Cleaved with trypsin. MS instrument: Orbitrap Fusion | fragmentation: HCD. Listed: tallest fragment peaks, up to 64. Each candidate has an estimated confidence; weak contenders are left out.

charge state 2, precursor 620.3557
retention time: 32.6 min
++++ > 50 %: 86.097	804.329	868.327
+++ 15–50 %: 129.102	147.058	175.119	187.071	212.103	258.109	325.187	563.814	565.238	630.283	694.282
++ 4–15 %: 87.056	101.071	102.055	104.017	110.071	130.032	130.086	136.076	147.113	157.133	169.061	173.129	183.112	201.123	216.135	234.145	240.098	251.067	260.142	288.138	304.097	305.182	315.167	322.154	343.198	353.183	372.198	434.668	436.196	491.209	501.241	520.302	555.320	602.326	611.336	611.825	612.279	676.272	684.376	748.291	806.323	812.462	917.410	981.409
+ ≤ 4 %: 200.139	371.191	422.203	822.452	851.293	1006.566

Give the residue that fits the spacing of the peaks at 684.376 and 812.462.
The peaks are 128.086 apart, matching lysine (K) with residue mass 128.095.

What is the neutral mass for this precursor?
1238.697 Da. Working: subtract the proton mass 1.00728 from the m/z, then multiply by 2.

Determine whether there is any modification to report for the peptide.
No.

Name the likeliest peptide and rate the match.
ISNLKEHLASK (very high, 99%)

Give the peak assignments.
86.097,imm. L/I
87.056,imm. N
102.055,imm. E
110.071,imm. H
129.102,y1-H2O
130.086,y1-NH3
147.113,y1
173.129,a2
183.112,b2-H2O
201.123,b2
216.135,y2-H2O
234.145,y2
305.182,y3
315.167,b3
343.198,b6 2+
520.302,y9 2+
555.320,y5
563.814,y10 2+
684.376,y6
812.462,y7
822.452,b7
1006.566,b9

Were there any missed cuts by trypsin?
Uncut after K5; total 1.